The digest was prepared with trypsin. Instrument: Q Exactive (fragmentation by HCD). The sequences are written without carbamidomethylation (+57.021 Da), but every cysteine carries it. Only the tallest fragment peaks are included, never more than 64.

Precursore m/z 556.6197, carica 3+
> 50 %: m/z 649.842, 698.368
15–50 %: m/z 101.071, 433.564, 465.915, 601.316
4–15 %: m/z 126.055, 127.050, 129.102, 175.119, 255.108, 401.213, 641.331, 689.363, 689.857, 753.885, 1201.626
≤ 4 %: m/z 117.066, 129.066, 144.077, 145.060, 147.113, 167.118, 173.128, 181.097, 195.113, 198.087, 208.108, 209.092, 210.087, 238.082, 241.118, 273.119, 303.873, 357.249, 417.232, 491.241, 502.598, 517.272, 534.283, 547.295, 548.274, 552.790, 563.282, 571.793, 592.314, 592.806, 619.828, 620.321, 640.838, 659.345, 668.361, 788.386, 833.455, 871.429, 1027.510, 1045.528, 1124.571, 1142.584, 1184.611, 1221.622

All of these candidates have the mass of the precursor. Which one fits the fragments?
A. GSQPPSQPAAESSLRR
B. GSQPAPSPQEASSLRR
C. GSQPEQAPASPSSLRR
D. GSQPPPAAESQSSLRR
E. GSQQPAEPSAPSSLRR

D. For the b and y ions, the match counts are 7 for A, 5 for B, 5 for C, 11 for D and 4 for E.

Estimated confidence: very high
Matched peaks: y1 175.119, y7 833.455, y7^2+ 417.232, y9^2+ 517.272, y10^2+ 552.790, y11 1201.626, y11^2+ 601.316, y12^2+ 649.842, y13^2+ 698.368, y13^3+ 465.915, b2 145.060, b3 273.119, y11-H2O^2+ 592.314, y11-NH3^2+ 592.806, y12-H2O^2+ 640.838, y12-NH3^2+ 641.331, y13-H2O^2+ 689.363, y13-NH3^2+ 689.857, y14-NH3^2+ 753.885, b2-H2O 127.050, b3-H2O 255.108, a2 117.066, internal PP-CO 167.118, internal PP 195.113, internal PPPAAE 563.282, imm(Q) 101.071